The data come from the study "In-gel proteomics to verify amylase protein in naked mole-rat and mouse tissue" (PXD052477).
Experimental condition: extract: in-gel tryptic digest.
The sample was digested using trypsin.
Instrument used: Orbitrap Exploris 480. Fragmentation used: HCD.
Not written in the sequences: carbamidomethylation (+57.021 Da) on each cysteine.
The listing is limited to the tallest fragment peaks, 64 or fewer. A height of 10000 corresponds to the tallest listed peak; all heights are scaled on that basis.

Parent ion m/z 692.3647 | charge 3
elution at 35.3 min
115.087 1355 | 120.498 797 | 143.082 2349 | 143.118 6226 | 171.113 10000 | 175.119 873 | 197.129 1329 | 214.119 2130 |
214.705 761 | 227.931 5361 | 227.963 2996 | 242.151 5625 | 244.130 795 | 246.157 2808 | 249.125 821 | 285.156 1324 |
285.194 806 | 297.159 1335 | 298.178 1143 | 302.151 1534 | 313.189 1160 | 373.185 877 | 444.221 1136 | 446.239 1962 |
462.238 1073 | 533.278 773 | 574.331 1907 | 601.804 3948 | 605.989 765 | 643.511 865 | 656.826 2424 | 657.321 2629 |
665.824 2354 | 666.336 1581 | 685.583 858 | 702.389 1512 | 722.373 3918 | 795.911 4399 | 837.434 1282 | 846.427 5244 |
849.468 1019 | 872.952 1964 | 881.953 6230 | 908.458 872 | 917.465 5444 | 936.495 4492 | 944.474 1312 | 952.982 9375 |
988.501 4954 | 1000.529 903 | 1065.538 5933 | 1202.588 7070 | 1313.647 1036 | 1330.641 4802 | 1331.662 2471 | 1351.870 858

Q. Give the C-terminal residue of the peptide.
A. Arginine, i.e. R.

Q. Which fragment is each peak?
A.
| m/z | ion |
|---|---|
| 175.119 | y1 |
| 246.157 | y2 |
| 446.239 | y4 |
| 574.331 | y5 |
| 702.389 | y6 |
| 849.468 | y7 |
| 936.495 | y8 |
| 1065.538 | y9 |
| 533.278 | y9^2 |
| 1202.588 | y10 |
| 601.804 | y10^2 |
| 1330.641 | y11 |
| 665.824 | y11^2 |
| 722.373 | y12^2 |
| 795.911 | y13^2 |
| 846.427 | y14^2 |
| 881.953 | y15^2 |
| 917.465 | y16^2 |
| 952.982 | y17^2 |
| 988.501 | y18^2 |
| 171.113 | b2 |
| 242.151 | b3 |
| 313.189 | b4 |
| 1313.647 | y11-17 |
| 656.826 | y11-18^2 |
| 657.321 | y11-17^2 |
| 837.434 | y14-18^2 |
| 872.952 | y15-18^2 |
| 908.458 | y16-18^2 |
| 944.474 | y17-17^2 |
| 143.118 | a2 |
| 285.194 | a4 |
| 115.087 | int. AA-28 |
| 143.082 | int. AA |
| 214.119 | int. AAA |
| 244.130 | int. AAT |
| 249.125 | int. TF |
| 285.156 | int. AAAA |

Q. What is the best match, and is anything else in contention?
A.
1. VAAAATFIQHESFQKAEAR [99%]

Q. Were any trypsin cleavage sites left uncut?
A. Missed sites: 1, after K15.